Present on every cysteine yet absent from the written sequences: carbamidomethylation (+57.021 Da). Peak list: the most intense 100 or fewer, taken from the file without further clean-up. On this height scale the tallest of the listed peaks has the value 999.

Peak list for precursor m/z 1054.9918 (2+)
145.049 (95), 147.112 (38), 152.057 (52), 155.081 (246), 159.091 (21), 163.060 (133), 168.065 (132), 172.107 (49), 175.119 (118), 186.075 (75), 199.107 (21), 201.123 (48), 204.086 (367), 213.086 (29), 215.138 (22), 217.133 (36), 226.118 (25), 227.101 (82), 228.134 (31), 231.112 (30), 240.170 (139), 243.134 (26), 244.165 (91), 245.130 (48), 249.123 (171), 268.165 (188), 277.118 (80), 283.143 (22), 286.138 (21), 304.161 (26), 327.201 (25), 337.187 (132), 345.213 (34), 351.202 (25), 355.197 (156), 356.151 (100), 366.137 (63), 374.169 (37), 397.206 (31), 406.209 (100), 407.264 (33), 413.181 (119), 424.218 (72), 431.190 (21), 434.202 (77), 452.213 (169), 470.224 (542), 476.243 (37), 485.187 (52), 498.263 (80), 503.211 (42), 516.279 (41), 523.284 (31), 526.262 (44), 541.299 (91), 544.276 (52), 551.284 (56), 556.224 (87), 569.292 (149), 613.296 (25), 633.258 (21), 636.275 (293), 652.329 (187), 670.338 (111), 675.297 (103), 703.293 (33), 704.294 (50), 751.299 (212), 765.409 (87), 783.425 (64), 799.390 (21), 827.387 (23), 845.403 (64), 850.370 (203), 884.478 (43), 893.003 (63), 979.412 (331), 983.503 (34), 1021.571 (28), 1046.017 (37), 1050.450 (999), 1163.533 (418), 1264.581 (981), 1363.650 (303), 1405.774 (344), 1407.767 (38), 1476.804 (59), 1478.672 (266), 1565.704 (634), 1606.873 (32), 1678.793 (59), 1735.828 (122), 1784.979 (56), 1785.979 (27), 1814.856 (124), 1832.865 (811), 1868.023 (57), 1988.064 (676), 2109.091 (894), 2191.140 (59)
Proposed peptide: EFPGLSDVTIAEVDCTAER
Est. probability: 99%
Next best: nothing close
Calculated monoisotopic mass: 2107.9732 Da
Mass error: -2.0 ppm
Intensity explained: 57%
Bond coverage: 16 of 18
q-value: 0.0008
Source protein: Thioredoxin domain-containing protein 5 (Txndc5, Q91W90)
Protein positions: 352-370
Species: Mus musculus
Stretches of unproven order: E1-F2, T16-A17
Peak assignments: internal PG 155.08; y1 175.12; internal LS 201.12; internal TI 215.14; internal FP-CO 217.13; internal FP 245.13; a2 249.12; internal PGL 268.17; b2 277.12; y2 304.16; internal PGLS 355.20; b3 374.17; b4-H2O 413.18; b4 431.19; internal PGLSD 470.22; y4 476.24; a5 516.28; b5-H2O 526.26; b5 544.28; internal PGLSDV 569.29; b6-H2O 613.30; y5 636.28; y6 751.30; b8-H2O 827.39; b8 845.40; y7 850.37; y8 979.41; y9 1050.45; y10 1163.53; y11 1264.58; y12 1363.65; y13 1478.67; y14 1565.70; y15 1678.79; y17-H2O 1814.86; y17 1832.87

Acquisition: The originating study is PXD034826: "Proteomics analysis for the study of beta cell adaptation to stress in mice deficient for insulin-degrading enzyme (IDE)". The biological material was derived from Mus musculus. The study asks how deficiency of insulin-degrading enzyme (IDE) affects protein homeostasis and the unfolded protein response in pancreatic beta cells. Islets from three IDE knockout and three wild-type non-obese diabetic (NOD) mice were compared by label-free proteomics, each sample injected three times. Sample conditions: strain: NOD; material: pancreatic islets. Enzyme: trypsin. The data come from timsTOF. Fragment m/z values are singly charged equivalents where a charge could be assigned, and as recorded otherwise.